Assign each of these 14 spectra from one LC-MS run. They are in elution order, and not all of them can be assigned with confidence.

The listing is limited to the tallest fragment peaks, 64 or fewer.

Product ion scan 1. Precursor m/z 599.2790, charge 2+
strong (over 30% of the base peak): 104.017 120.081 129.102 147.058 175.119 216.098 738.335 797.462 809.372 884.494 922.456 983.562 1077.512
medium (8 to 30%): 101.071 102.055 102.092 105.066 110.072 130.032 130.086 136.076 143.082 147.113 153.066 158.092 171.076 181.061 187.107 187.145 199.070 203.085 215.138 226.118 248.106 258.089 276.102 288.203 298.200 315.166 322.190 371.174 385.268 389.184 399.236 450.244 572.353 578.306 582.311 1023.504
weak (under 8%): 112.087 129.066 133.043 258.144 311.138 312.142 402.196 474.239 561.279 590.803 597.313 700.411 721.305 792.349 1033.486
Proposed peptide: C[Propionamide]TLAC[Carbamidomethyl]QQFR (90%)
Modifications: propionamide on C1 and carbamidomethylation on C5
Error: +0.3 ppm
Share of listed intensity explained: 40%
Protein: Protein XRP2 (Rp2, Q9EPK2)
Annotated peaks:
mz,ion
175.119,y1
322.190,y2
450.244,y3
578.306,y4
738.335,y5
809.372,y6
922.456,y7
1023.504,y8
276.102,b2
389.184,b3
158.092,y1-17
561.279,y4-17
721.305,y5-17
792.349,y6-17
258.089,b2-18
371.174,b3-18
147.058,a1
248.106,a2
101.071,imm. Q
112.087,imm. R-17
120.081,imm. F
133.043,imm. C(cam)

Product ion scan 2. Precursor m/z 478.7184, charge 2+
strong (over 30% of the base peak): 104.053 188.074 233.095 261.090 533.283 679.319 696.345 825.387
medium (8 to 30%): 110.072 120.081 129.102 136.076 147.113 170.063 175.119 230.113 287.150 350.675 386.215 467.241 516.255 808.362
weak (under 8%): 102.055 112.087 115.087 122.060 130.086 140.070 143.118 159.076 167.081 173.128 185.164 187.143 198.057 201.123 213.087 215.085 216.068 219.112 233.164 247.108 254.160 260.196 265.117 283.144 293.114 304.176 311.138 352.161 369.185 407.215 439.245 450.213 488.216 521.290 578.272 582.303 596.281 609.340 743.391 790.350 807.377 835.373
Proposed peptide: MEYFRPN (99%)
Modifications: none
Error: +0.1 ppm
Share of listed intensity explained: 71%
Protein: Mitochondrial amidoxime reducing component 2 (Mtarc2, Q922Q1)
Specificity: one end was not made by the enzyme
Annotated peaks:
mz,ion
230.113,y2
386.215,y3
533.283,y4
696.345,y5
825.387,y6
261.090,b2
213.087,y2-17
369.185,y3-17
516.255,y4-17
679.319,y5-17
807.377,y6-18
808.362,y6-17
233.095,a2
254.160,internal-RP
265.117,internal-EY-28
283.144,internal-YF-28
293.114,internal-EY
304.176,internal-FR
311.138,internal-YF
467.241,internal-YFR
596.281,internal-EYFR
102.055,imm. E
104.053,imm. M
112.087,imm. R-17
120.081,imm. F
136.076,imm. Y

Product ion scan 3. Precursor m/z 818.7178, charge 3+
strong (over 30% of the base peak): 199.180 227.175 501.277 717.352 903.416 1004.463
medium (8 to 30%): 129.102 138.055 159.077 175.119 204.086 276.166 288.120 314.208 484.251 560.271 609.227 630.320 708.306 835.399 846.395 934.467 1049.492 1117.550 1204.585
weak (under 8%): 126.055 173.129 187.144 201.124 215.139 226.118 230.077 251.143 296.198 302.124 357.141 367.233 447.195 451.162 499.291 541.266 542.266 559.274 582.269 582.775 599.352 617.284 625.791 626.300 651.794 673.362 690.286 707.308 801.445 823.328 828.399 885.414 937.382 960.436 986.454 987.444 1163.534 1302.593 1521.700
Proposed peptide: IISANGC[Trioxidation]KVDNSSLTGESEPQTR (85%) / something unlisted (15%)
Modifications: trioxidation on C7
Error: -1.0 ppm
Share of listed intensity explained: 82%
Protein: Sodium/potassium-transporting ATPase subunit alpha-1 (Atp1a1, Q8VDN2)
Annotated peaks:
mz,ion
175.119,y1
276.166,y2
501.277,y4
251.143,y4(2+)
630.320,y5
717.352,y6
846.395,y7
903.416,y8
1004.463,y9
1117.550,y10
559.274,y10(2+)
1204.585,y11
227.175,b2
314.208,b3
499.291,b5
707.308,b7
835.399,b8
934.467,b9
1049.492,b10
1163.534,b11
582.269,b11(2+)
625.791,b12(2+)
484.251,y4-17
885.414,y8-18
986.454,y9-18
987.444,y9-17
296.198,b3-18
367.233,b4-18
199.180,a2
159.077,internal-SA
173.129,internal-IS-28
187.144,internal-LT-28
201.124,internal-IS
215.139,internal-LT
226.118,internal-PQ
230.077,internal-DN
288.120,internal-TGE
451.162,internal-NGC[Trioxidation]K
582.775,b11(2+) 13C

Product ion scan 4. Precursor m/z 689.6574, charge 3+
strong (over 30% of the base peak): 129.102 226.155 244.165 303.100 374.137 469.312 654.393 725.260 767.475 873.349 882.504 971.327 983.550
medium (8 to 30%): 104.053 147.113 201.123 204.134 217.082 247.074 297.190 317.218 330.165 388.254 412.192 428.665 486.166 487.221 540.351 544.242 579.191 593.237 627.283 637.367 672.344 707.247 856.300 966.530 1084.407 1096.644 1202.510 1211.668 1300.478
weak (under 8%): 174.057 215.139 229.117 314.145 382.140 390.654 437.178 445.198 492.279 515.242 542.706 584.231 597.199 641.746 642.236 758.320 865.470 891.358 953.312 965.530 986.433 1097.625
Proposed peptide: GRS[Phospho]ESQMDITDINAPKPK (95%)
Modifications: phosphorylation on S3
Error: +0.0 ppm
Share of listed intensity explained: 81%
Protein: Neprilysin (Mme, Q61391)
Annotated peaks:
mz,ion
147.113,y1
244.165,y2
469.312,y4
540.351,y5
654.393,y6
767.475,y7
882.504,y8
983.550,y9
492.279,y9(2+)
1096.644,y10
1211.668,y11
597.199,b5
725.260,b6
856.300,b7
971.327,b8
486.166,b8(2+)
1084.407,b9
542.706,b9(2+)
593.237,b10(2+)
1300.478,b11
129.102,y1-18
226.155,y2-18
637.367,y6-17
865.470,y8-17
965.530,y9-18
966.530,y9-17
412.192,b4-98
247.074,b4-17(2+)
579.191,b5-18
627.283,b6-98
707.247,b6-18
314.145,b6-98(2+)
758.320,b7-98
873.349,b8-98
953.312,b8-18
437.178,b8-98(2+)
986.433,b9-98
544.242,b10-98(2+)
584.231,b10-18(2+)
1202.510,b11-98
641.746,b11-18(2+)
642.236,b11-17(2+)
201.123,internal-DI-28
215.139,internal-IT
217.082,internal-ES
229.117,internal-DI
297.190,internal-APK
330.165,internal-DIT
104.053,imm. M

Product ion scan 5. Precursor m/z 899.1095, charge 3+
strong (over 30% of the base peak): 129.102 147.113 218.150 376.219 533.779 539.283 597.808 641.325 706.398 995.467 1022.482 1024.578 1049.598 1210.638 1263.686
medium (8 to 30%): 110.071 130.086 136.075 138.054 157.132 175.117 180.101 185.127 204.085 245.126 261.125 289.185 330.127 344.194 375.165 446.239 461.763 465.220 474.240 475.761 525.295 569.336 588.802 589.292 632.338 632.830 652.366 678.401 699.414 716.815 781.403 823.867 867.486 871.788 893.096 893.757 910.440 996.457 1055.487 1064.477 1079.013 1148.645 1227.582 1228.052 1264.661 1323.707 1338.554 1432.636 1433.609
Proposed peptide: KLGAQAHPFVVDC[Trioxidation]SQREEIYSAAK (85%) / something unlisted (15%)
Modifications: trioxidation on C13
Error: -0.2 ppm
Share of listed intensity explained: 72%
Protein: Estradiol 17-beta-dehydrogenase 11 (Hsd17b11, Q9EQ06)
Annotated peaks:
mz,ion
147.113,y1
218.150,y2
289.185,y3
376.219,y4
539.283,y5
652.366,y6
781.403,y7
910.440,y8
533.779,y9(2+)
597.808,y10(2+)
641.325,y11(2+)
1432.636,y12
716.815,y12(2+)
823.867,y14(2+)
995.467,y17(2+)
1227.582,y22(2+)
569.336,b6
706.398,b7
475.761,b9(2+)
1049.598,b10
525.295,b10(2+)
1148.645,b11
1263.686,b12
632.338,b12(2+)
1022.482,b18(2+)
1079.013,b19(2+)
129.102,y1-18
130.086,y1-17
180.101,y4-17(2+)
588.802,y10-18(2+)
589.292,y10-17(2+)
1055.487,y18-17(2+)
678.401,a7
893.096,prec-18(3+)
245.126,internal-PF
344.194,internal-PFV
110.071,imm. H
136.075,imm. Y

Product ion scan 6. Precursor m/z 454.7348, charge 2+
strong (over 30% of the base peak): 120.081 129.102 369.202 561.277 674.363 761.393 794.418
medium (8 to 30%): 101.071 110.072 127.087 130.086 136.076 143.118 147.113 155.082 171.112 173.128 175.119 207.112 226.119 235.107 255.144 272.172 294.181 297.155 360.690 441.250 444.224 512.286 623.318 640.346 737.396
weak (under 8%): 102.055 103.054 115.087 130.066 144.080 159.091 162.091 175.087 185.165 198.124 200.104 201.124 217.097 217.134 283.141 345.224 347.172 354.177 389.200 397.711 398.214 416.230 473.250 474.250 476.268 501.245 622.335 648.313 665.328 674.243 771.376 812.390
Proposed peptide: FSISW[Oxidation]PR (75%) / something unlisted (25%)
Annotated peaks:
mz,ion
175.119,y1
272.172,y2
474.250,y3
561.277,y4
674.363,y5
761.393,y6
235.107,b2
255.144,y2-17
217.097,b2-18
207.112,a2
120.081,imm. F
159.091,imm. W

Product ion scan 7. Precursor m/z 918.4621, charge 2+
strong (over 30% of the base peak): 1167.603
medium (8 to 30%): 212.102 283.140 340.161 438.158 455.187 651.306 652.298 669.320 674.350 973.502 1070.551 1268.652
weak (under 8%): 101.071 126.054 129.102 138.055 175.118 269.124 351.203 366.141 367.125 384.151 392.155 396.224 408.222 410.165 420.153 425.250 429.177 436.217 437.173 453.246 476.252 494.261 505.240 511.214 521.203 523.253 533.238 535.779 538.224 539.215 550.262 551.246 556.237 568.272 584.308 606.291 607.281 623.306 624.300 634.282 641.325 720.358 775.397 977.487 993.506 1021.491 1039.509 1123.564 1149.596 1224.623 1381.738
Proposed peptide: DGPNALTPPPTTPEW[Oxidation]VK (50%) / DGPNALTPPPTTP[Oxidation]EWVK (20%) / something unlisted (30%)
The peaks do not settle the modification site.
Annotated peaks (best match):
mz,ion
674.350,y5
775.397,y6
973.502,y8
1070.551,y9
535.779,y9(2+)
1167.603,y10
584.308,y10(2+)
1268.652,y11
1381.738,y12
384.151,b4
455.187,b5
568.272,b6
669.320,b7
129.102,y1-18
1149.596,y10-18
366.141,b4-18
367.125,b4-17
437.173,b5-18
438.158,b5-17
550.262,b6-18
551.246,b6-17
651.306,b7-18
652.298,b7-17
641.325,a7
212.102,internal-PN
269.124,internal-GPN
283.140,internal-PNA
340.161,internal-GPNA
396.224,internal-PNAL
429.177,internal-PEW[Oxidation]
494.261,internal-PPPTT
623.306,internal-PPTTPE

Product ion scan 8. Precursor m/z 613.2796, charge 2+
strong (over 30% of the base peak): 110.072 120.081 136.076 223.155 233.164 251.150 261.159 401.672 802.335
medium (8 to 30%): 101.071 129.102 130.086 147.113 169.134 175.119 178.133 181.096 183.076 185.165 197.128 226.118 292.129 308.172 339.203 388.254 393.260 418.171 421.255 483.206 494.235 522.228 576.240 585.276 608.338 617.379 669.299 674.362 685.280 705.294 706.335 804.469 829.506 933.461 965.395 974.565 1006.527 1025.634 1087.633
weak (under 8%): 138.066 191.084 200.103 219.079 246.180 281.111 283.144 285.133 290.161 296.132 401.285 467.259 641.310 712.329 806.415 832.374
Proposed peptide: LFYPESAHFD (99%)
Modifications: none
Error: -0.4 ppm
Share of listed intensity explained: 50%
Protein: CMP-N-acetylneuraminate-beta-galactosamide-alpha-2,3-sialyltransferase 4 (St3gal4, Q91Y74)
Specificity: one end was not made by the enzyme
Annotated peaks:
mz,ion
281.111,y2
418.171,y3
576.240,y5
802.335,y7
401.672,y7(2+)
965.395,y8
483.206,y8(2+)
261.159,b2
233.164,a2
285.133,internal-HF
296.132,internal-SAH
522.228,internal-PESAH
669.299,internal-PESAHF
110.072,imm. H
120.081,imm. F
136.076,imm. Y

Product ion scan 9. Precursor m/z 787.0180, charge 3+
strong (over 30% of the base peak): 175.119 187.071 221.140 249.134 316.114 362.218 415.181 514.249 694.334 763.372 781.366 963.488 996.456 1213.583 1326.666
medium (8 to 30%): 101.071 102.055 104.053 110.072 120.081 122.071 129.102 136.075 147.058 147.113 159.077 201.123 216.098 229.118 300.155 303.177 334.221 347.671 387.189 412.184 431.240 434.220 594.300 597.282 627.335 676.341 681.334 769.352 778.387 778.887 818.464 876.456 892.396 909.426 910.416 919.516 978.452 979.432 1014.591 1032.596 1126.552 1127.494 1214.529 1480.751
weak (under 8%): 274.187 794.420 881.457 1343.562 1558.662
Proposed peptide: no peptide assigned

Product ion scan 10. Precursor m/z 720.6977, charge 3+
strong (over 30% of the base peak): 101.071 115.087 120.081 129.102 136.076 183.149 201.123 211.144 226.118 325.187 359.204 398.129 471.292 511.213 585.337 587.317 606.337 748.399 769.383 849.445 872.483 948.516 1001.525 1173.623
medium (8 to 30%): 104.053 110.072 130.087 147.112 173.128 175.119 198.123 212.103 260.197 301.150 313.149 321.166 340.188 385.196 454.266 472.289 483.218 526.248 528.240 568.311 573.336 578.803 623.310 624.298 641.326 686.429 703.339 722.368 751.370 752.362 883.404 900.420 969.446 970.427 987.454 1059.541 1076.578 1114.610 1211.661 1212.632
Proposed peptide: QN[Deamidated]GNLLQMSPQVTYNPNLK (85%) / QNGN[Deamidated]LLQMSPQVTYNPNLK (10%)
The peaks do not settle the modification site.
Modifications: deamidation on N2
Error: +1.5 ppm
Share of listed intensity explained: 64%
Protein: Sucrase-isomaltase, intestinal (Mgam, A0A571BF69)
Annotated peaks (best match):
mz,ion
147.112,y1
260.197,y2
471.292,y4
585.337,y5
748.399,y6
849.445,y7
948.516,y8
1076.578,y9
1173.623,y10
587.317,y10(2+)
528.240,b5
641.326,b6
769.383,b7
900.420,b8
987.454,b9
129.102,y1-18
130.087,y1-17
454.266,y4-17
568.311,y5-17
1059.541,y9-17
578.803,y10-17(2+)
398.129,b4-17
511.213,b5-17
623.310,b6-18
624.298,b6-17
751.370,b7-18
752.362,b7-17
883.404,b8-17
969.446,b9-18
970.427,b9-17
101.071,a1
173.128,internal-VT-28
198.123,internal-PQ-28
201.123,internal-VT
212.103,internal-NP
226.118,internal-PQ
313.149,internal-SPQ
325.187,internal-PQV
703.339,internal-PQVTYN
104.053,imm. M
136.076,imm. Y

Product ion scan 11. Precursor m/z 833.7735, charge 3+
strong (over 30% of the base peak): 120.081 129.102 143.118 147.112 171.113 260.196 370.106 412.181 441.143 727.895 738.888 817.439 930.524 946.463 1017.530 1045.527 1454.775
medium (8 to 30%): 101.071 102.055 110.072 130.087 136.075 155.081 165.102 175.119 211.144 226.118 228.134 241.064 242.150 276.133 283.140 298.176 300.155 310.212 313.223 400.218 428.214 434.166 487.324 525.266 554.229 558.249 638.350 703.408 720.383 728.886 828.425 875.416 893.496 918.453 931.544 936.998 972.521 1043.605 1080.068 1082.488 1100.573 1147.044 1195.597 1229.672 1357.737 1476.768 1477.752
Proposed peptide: none found

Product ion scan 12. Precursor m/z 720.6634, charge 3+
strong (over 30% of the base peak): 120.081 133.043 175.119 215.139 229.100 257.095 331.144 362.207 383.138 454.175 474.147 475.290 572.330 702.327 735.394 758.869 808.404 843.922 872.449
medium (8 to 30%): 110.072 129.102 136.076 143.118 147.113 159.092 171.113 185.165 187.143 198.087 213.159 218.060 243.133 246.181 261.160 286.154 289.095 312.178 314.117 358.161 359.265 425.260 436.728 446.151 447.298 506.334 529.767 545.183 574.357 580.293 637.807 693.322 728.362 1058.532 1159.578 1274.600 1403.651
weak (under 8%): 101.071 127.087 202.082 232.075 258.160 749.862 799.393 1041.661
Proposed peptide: C[Pyro-carbamidomethyl]LGC[Carbamidomethyl]AVIEDTWHYFLHR (75%) / something unlisted (25%)
Annotated peaks:
mz,ion
175.119,y1
312.178,y2
425.260,y3
572.330,y4
735.394,y5
872.449,y6
436.728,y6(2+)
1058.532,y7
529.767,y7(2+)
1159.578,y8
580.293,y8(2+)
1274.600,y9
637.807,y9(2+)
1403.651,y10
702.327,y10(2+)
758.869,y11(2+)
808.404,y12(2+)
843.922,y13(2+)
257.095,b2
314.117,b3
474.147,b4
545.183,b5
693.322,y10-18(2+)
749.862,y11-18(2+)
799.393,y12-18(2+)
229.100,a2
446.151,a4
143.118,internal-LG-28
171.113,internal-LG
185.165,internal-VI-28
213.159,internal-VI
215.139,internal-IE-28
218.060,internal-GC[Carbamidomethyl]
232.075,internal-C[Carbamidomethyl]A
243.133,internal-IE
261.160,internal-FL
289.095,internal-GC[Carbamidomethyl]A
331.144,internal-LGC[Carbamidomethyl]
358.161,internal-IED
110.072,imm. H
120.081,imm. F
133.043,imm. C(cam)
136.076,imm. Y
159.092,imm. W

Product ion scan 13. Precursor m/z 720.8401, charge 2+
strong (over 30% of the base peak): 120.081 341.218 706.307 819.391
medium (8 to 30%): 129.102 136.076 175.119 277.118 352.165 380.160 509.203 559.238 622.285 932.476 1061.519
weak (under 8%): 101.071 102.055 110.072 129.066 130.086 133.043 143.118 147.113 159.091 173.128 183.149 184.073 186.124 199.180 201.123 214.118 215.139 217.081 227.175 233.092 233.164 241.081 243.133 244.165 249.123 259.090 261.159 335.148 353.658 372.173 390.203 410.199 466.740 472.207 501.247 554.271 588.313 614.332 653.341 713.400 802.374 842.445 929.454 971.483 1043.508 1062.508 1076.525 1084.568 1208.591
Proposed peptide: [Formyl]-GFFELLFSHC[Carbamidomethyl]R (90%)
Modifications: formylation on the N-terminus and carbamidomethylation on C10
Error: +0.0 ppm
Share of listed intensity explained: 71%
Protein: UDP-glucuronosyltransferase 1A7 (Ugt1a7, Q6ZQM8)
Annotated peaks:
mz,ion
175.119,y1
335.148,y2
472.207,y3
559.238,y4
706.307,y5
353.658,y5(2+)
819.391,y6
410.199,y6(2+)
932.476,y7
466.740,y7(2+)
1061.519,y8
1208.591,y9
233.092,b2
380.160,b3
509.203,b4
622.285,b5
1043.508,y8-18
352.165,a3
199.180,internal-LL-28
215.139,internal-EL-28
227.175,internal-LL
233.164,internal-LF-28
243.133,internal-EL
249.123,internal-FE-28
261.159,internal-LF
277.118,internal-FE
390.203,internal-FEL
102.055,imm. E
110.072,imm. H
120.081,imm. F
133.043,imm. C(cam)

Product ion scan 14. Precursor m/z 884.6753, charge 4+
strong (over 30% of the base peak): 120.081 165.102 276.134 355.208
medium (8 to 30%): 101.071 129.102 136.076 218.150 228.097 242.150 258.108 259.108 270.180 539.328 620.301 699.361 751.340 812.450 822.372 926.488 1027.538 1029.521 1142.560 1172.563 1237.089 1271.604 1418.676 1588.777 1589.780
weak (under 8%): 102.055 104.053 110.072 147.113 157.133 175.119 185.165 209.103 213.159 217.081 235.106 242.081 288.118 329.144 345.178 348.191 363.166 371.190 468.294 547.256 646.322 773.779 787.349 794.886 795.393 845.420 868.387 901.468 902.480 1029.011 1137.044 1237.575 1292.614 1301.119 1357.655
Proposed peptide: FQSSAVMALQEASEAYLVGLFEDTNLC[Carbamidomethyl]AIHAK and a sodium ion in place of a proton (+21.982 Da), position not fixed by the fragments (90%)
Annotated peaks:
mz,ion
147.113,y1
218.150,y2
355.208,y3
468.294,y4
539.328,y5
699.361,y6
812.450,y7
926.488,y8
1027.538,y9
1142.560,y10
1271.604,y11
1418.676,y12
1588.777,y14
794.886,y14(2+)
1137.044,y20(2+)
1172.563,y21(2+)
1237.089,y22(2+)
1301.119,y23(2+)
1357.655,y24(2+)
276.134,b2
363.166,b3
620.301,b6
751.340,b7
822.372,b8
129.102,y1-18
1292.614,y23-17(2+)
259.108,b2-17
185.165,internal-LV-28
209.103,internal-HA
213.159,internal-LV
217.081,internal-DT
235.106,internal-AY
242.150,internal-LQ
258.108,internal-QE
270.180,internal-LVG
288.118,internal-EAS
329.144,internal-QEA
345.178,internal-SSAV
348.191,internal-AYL
371.190,internal-LQE
101.071,imm. Q
102.055,imm. E
104.053,imm. M
110.072,imm. H
120.081,imm. F
136.076,imm. Y
795.393,y14(2+) 13C
1589.780,y14 13C

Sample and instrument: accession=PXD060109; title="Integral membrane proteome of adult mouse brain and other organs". Origin (species): Mus musculus. The sample: genotype: wild type; material: intestine; extract: integral membrane fraction (carbonate-extracted); time: adult. Proteolytic enzyme: trypsin.